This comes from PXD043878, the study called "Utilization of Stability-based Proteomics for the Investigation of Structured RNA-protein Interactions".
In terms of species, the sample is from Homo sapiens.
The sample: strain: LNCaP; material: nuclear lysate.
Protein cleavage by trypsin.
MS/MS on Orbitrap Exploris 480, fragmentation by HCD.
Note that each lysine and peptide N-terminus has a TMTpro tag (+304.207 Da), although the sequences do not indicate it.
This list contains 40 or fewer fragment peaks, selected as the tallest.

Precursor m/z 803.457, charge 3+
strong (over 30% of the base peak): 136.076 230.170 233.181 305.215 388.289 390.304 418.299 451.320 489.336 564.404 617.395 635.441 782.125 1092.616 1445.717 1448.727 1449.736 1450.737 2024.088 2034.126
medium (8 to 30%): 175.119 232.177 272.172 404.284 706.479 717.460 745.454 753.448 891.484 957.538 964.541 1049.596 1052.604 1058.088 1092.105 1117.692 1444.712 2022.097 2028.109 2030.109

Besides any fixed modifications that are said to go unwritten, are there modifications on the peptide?
Yes, oxidation on M5.

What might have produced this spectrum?
LAQQM(+15.99)ENRPSVQAALK 0.99

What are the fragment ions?
418.30 [b1], 451.32 [y1], 305.22 [whole tag], 489.34 [b2], 390.30 [a1], 617.40 [b3], 782.13 [precursor-CH4SO(3+)], 564.40 [y2], 635.44 [y3], 1117.69 [y8], 745.45 [b4], 706.48 [y4], 717.46 [a4], 957.54 [b6-CH4SO]

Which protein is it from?
Chromatin target of PRMT1 protein (CHTOP, Q9Y3Y2), residues 55 to 70.

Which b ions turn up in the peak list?
b1, b2, b3 and b4.